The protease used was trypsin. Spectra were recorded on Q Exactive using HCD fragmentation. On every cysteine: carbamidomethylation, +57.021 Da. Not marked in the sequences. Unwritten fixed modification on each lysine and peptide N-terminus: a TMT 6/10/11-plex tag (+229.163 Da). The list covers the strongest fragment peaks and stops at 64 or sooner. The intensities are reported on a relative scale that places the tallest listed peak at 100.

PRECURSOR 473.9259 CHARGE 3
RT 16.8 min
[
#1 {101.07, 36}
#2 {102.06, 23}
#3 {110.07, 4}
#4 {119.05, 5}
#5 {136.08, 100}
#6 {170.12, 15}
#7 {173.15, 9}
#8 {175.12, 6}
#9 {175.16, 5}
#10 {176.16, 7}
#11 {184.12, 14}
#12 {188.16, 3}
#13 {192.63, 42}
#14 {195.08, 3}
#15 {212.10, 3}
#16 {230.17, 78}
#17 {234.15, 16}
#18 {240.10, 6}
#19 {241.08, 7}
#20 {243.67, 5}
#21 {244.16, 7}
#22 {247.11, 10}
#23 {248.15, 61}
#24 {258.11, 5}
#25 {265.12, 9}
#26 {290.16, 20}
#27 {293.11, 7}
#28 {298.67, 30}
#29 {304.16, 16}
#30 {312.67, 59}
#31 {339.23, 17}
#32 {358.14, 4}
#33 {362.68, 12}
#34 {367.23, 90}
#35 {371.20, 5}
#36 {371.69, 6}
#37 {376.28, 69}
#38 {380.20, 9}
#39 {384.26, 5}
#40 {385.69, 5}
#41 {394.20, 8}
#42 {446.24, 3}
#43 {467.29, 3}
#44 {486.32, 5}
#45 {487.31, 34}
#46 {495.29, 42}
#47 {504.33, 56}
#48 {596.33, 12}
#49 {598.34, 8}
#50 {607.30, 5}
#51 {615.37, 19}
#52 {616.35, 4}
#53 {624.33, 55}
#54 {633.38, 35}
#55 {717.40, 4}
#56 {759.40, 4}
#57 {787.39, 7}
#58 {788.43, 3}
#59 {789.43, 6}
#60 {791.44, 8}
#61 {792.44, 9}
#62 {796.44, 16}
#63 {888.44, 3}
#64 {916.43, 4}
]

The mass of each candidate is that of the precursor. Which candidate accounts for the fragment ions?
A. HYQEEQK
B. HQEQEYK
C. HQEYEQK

Answer: C
Count of matched b and y ions: 8 for A, 8 for B and 13 for C.

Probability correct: 99%
Ion assignments:
136.08 immonium Y
367.23 b1+
230.17 cleaved tag
376.28 y1+
248.15 b2++
312.67 b3++
504.33 y2+
624.33 b3+
495.29 b2+
101.07 immonium Q
633.38 y3+
487.31 y2-NH3+
102.06 immonium E
615.37 y3-H2O+
339.23 a1+
304.16 b3-NH3++
796.44 y4+
184.12 b1++
596.33 a3+
265.12 int EY-CO
394.20 b4++
293.11 int EY
244.16 y2-NH3++
787.39 b4+
240.10 int QE-H2O
486.32 y2-H2O+
607.30 b3-NH3+
258.11 int QE
385.69 b4-NH3++
759.40 a4+
110.07 immonium H
616.35 y3-NH3+
916.43 b5+
467.29 a2+
888.44 a5+